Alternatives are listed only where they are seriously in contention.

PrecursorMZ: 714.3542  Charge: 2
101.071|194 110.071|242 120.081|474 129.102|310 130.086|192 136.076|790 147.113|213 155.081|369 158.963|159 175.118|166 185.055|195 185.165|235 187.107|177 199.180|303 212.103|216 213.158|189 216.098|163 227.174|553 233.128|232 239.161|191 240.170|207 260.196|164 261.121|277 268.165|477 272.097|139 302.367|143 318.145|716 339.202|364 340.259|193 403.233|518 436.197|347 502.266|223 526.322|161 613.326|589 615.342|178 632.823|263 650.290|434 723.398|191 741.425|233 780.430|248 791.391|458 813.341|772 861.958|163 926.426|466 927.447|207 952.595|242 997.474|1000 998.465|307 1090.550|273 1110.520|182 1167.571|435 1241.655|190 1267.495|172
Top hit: YPGIAIYVDTC(+57.02)R (0.99)
Monoisotopic mass: 1426.6915 Da
Mass error: +1.7 ppm
Matched intensity: 46%
Taxon: Homo sapiens
Order taken from the database: V8-D9, T10-C11
Fragment ions:
136.076 → imm. Y
175.118 → y1
233.128 → a2
261.121 → b2
268.165 → internal-PGI
318.145 → b3
339.202 → internal-PGIA
436.197 → y3
502.266 → b5
615.342 → b6
632.823 → y11^2
650.290 → y5
813.341 → y6
926.426 → y7
997.474 → y8
998.465 → y8 iso1
1110.520 → y9
1167.571 → y10

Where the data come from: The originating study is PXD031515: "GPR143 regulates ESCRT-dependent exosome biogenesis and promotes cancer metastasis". Organism: Homo sapiens. Run on Q Exactive.